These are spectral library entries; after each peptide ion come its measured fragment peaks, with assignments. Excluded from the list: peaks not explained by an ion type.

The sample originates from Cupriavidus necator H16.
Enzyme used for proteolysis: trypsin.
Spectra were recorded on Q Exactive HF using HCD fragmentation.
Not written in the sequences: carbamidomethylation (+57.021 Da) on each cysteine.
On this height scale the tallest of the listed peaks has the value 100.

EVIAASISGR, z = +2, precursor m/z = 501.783
{72.082, 28} <imm V>
{84.045, 6} <imm E-H2O>
{86.097, 100} <imm L/I>
{102.055, 10} <a1>
{112.087, 1} <imm R-NH3>
{115.087, 4} <internal AA-CO>
{143.082, 4} <internal AA>
{157.134, 11} <internal IA-CO>
{158.092, 2} <y1-NH3>
{159.076, 1} <internal AS>
{175.119, 9} <y1>
{185.129, 13} <internal IA>
{185.165, 2} <internal VI-CO>
{201.124, 63} <a2>
{211.108, 11} <b2-H2O>
{213.160, 2} <internal VI>
{229.118, 50} <b2>
{232.141, 7} <y2>
{256.166, 3} <internal IAA>
{302.147, 3} <y3-NH3>
{319.173, 13} <y3>
{322.180, 2} <y7-H2O^2>
{324.192, 25} <b3-H2O>
{342.202, 8} <b3>
{343.200, 2} <internal IAAS>
{395.229, 13} <b4-H2O>
{413.240, 3} <b4>
{432.257, 10} <y4>
{519.289, 45} <y5>
{572.314, 2} <y6-H2O>
{590.326, 57} <y6>
{643.352, 3} <y7-H2O>
{661.363, 71} <y7>
{774.447, 31} <y8>
Conf.: 99%

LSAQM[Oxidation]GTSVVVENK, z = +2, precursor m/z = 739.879
{129.102, 32} <y1-H2O>
{130.086, 6} <y1-NH3>
{131.082, 4} <internal SA-CO>
{147.113, 20} <y1>
{159.077, 13} <internal SA>
{172.108, 2} <internal AQ-CO>
{173.129, 17} <a2>
{183.113, 19} <b2-H2O>
{200.103, 28} <internal AQ>
{201.124, 28} <b2>
{205.064, 3} <internal M[Oxidation]G>
{229.118, 3} <internal VE>
{243.146, 3} <y2-H2O>
{244.129, 9} <y2-NH3>
{254.150, 24} <b3-H2O>
{261.156, 63} <y2>
{269.125, 2} <internal SAQ-H2O>
{272.160, 2} <b3>
{287.135, 15} <internal SAQ>
{328.187, 3} <internal VVE>
{347.139, 8} <internal AQM[Oxidation]>
{372.188, 34} <y3-H2O>
{373.170, 4} <y3-NH3>
{382.208, 4} <b4-H2O>
{390.198, 55} <y3>
{400.219, 21} <b4>
{434.172, 8} <internal SAQM[Oxidation]>
{483.256, 9} <b5-CH4SO>
{489.267, 68} <y4>
{529.246, 3} <b5-H2O>
{540.276, 4} <y10^2>
{547.254, 4} <b5>
{588.335, 46} <y5>
{595.297, 33} <y11-H2O^2>
{604.307, 12} <y11^2>
{607.822, 4} <y12-CH4SO^2>
{639.819, 7} <y12^2>
{674.330, 2} <y13-H2O^2>
{683.335, 4} <y13^2>
{687.403, 13} <y6>
{705.325, 2} <b7>
{707.880, 11} <parent-CH4SO^2>
{730.873, 4} <parent-H2O^2>
{774.434, 31} <y7>
{873.415, 7} <b9-H2O>
{875.484, 20} <y8>
{891.432, 4} <b9>
{914.492, 8} <y9-H2O>
{915.484, 3} <y9-NH3>
{932.504, 100} <y9>
{972.481, 4} <b10-H2O>
{990.493, 9} <b10>
{1015.540, 23} <y10-CH4SO>
{1061.524, 4} <y10-H2O>
{1079.539, 62} <y10>
{1190.575, 12} <y11-NH3>
{1207.604, 3} <y11>
{1208.597, 3} <y11 M+1>
{1278.628, 8} <y12>
Conf.: 99%

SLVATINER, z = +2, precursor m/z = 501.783
{72.081, 57} <imm V>
{74.061, 1} <imm T>
{84.045, 3} <imm E-H2O>
{86.097, 24} <imm L/I>
{87.056, 3} <imm N>
{102.055, 3} <imm E>
{112.087, 1} <imm R-NH3>
{143.118, 16} <internal VA-CO>
{171.113, 18} <internal VA>
{173.092, 2} <internal AT>
{173.129, 100} <a2>
{175.119, 12} <y1>
{183.113, 1} <b2-H2O>
{185.165, 2} <internal LV-CO>
{187.144, 2} <internal TI-CO>
{201.124, 82} <b2>
{213.159, 2} <internal LV>
{215.139, 2} <internal TI>
{228.135, 1} <internal IN>
{244.093, 2} <internal NE>
{254.150, 2} <internal VAT-H2O>
{272.160, 3} <internal VAT>
{282.181, 1} <b3-H2O>
{287.134, 2} <y2-NH3>
{300.192, 16} <b3>
{307.666, 2} <y5-H2O^2>
{316.671, 3} <y5^2>
{343.185, 4} <y6-H2O^2>
{371.228, 2} <b4>
{392.719, 9} <y7-H2O^2>
{401.178, 3} <y3-NH3>
{418.204, 10} <y3>
{454.266, 1} <b5-H2O>
{514.262, 1} <y4-NH3>
{531.288, 13} <y4>
{614.323, 2} <y5-H2O>
{632.336, 41} <y5>
{685.362, 6} <y6-H2O>
{703.373, 71} <y6>
{784.432, 4} <y7-H2O>
{802.442, 41} <y7>
Conf.: 99%

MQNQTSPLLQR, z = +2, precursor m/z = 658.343
{101.071, 15} <imm Q>
{104.053, 75} <imm M>
{112.087, 8} <imm R-NH3>
{175.119, 52} <y1>
{211.144, 39} <internal PL>
{232.113, 5} <a2>
{243.080, 25} <b2-NH3>
{243.109, 28} <internal QN>
{260.107, 80} <b2>
{303.178, 15} <y2>
{374.150, 22} <b3>
{416.263, 8} <y3>
{502.209, 9} <b4>
{520.280, 5} <y9-NH3^2>
{583.819, 7} <y10-H2O^2>
{626.398, 84} <y5>
{713.431, 63} <y6>
{814.479, 73} <y7>
{942.536, 33} <y8>
{1039.561, 20} <y9-NH3>
{1056.581, 100} <y9>
{1167.620, 5} <y10-NH3>
Conf.: 99%